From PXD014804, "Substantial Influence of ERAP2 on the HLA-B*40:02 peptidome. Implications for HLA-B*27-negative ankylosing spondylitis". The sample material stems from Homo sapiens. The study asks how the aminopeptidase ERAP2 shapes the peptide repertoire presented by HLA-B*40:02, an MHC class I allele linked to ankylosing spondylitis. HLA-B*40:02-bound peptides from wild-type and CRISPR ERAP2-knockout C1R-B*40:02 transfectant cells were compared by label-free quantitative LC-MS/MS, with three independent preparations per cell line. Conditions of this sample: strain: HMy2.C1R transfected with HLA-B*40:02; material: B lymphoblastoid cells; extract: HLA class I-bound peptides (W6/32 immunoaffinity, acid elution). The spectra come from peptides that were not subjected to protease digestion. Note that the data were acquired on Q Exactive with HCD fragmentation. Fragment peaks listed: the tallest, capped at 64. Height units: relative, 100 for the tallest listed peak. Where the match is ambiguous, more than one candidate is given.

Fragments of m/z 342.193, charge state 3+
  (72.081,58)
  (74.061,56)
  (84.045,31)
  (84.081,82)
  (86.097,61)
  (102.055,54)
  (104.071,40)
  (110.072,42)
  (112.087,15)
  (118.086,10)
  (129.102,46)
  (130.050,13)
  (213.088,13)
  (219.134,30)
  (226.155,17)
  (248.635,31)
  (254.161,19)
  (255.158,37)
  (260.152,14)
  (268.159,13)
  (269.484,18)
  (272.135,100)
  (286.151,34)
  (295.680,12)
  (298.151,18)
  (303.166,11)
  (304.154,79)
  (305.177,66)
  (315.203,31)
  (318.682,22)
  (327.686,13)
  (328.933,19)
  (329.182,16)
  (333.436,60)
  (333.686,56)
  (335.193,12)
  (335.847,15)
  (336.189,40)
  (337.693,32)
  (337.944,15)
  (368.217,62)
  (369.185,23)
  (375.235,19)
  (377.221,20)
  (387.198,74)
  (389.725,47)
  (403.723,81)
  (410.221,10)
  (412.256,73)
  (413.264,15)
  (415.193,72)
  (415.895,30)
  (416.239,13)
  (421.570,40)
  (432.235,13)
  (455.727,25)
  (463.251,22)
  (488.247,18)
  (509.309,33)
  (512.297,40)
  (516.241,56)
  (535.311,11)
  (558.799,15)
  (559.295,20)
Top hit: RDVRAAHTV (0.98)
Elemental formula: C42H73N17O13
Monoisotopic mass: 1023.5574 Da
Backbone bonds with an ion: 5 of 8
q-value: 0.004
Organism: Homo sapiens
Measured neutral mass: 1023.557 Da
Residues the ladder does not order: R1-D2, R4-A6
Peaks accounted for:
  (72.081,58) Imm-V
  (74.061,56) Imm-T
  (84.045,31) none
  (84.081,82) none
  (86.097,61) none
  (102.055,54) none
  (104.071,40) none
  (110.072,42) Imm-H
  (112.087,15) Imm-R-NH3
  (118.086,10) y1+
  (129.102,46) none
  (130.050,13) none
  (213.088,13) none
  (219.134,30) y2+
  (226.155,17) none
  (248.635,31) none
  (254.161,19) none
  (255.158,37) none
  (260.152,14) none
  (268.159,13) none
  (269.484,18) none
  (272.135,100) b2+
  (286.151,34) none
  (295.680,12) none
  (298.151,18) none
  (303.166,11) none
  (304.154,79) none
  (305.177,66) none
  (315.203,31) none
  (318.682,22) y6-H2O++
  (327.686,13) y6++
  (328.933,19) none
  (329.182,16) none
  (333.436,60) none
  (333.686,56) none
  (335.193,12) b6++
  (335.847,15) none
  (336.189,40) p-H2O+++
  (337.693,32) none
  (337.944,15) none
  (368.217,62) y7-H2O++
  (369.185,23) none
  (375.235,19) none
  (377.221,20) y7++
  (387.198,74) none
  (389.725,47) none
  (403.723,81) b7++
  (410.221,10) none
  (412.256,73) none
  (413.264,15) none
  (415.193,72) none
  (415.895,30) none
  (416.239,13) none
  (421.570,40) none
  (432.235,13) none
  (455.727,25) none
  (463.251,22) none
  (488.247,18) none
  (509.309,33) none
  (512.297,40) none
  (516.241,56) none
  (535.311,11) none
  (558.799,15) none
  (559.295,20) none
Probably mixed in: RETEPPPKA [z=3] - b2+ 286.151 | y3+ 315.203 | b3+ 387.198 | y4+ 412.256 | y5+ 509.309 | b4+ 516.241